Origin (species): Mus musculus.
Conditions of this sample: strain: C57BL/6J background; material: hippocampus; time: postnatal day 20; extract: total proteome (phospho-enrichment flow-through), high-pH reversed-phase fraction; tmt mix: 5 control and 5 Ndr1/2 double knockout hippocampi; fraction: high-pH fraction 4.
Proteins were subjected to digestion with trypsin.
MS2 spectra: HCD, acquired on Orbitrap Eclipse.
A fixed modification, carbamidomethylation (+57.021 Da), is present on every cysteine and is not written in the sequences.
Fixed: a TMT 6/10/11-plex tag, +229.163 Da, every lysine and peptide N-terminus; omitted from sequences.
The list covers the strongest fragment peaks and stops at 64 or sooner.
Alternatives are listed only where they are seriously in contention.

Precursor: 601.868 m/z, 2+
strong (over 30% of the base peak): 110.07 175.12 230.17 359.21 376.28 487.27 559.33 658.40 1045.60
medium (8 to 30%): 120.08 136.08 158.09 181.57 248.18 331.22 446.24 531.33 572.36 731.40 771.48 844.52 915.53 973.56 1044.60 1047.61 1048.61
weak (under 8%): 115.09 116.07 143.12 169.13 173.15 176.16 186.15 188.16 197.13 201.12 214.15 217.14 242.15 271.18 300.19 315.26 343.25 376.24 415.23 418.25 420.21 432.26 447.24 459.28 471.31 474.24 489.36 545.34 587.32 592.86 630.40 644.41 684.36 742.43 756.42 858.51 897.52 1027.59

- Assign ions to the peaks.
  175.12: y1
432.26: y4
545.34: y5
644.41: y6
844.52: y8
359.21: b1
446.24: b2
559.33: b3
658.40: b4
771.48: b5
858.51: b6
915.53: b7
158.09: y1-NH3
271.18: y2-NH3
415.23: y4-NH3
897.52: b7-H2O
331.22: a1
418.25: a2
531.33: a3
630.40: a4
592.86: parent-H2O++
300.19: internal-SLV
230.17: intact tag

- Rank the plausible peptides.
    ESLVISGLR [99%]

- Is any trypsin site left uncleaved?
  No.

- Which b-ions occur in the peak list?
  b1, b2, b3, b4, b5, b6 and b7.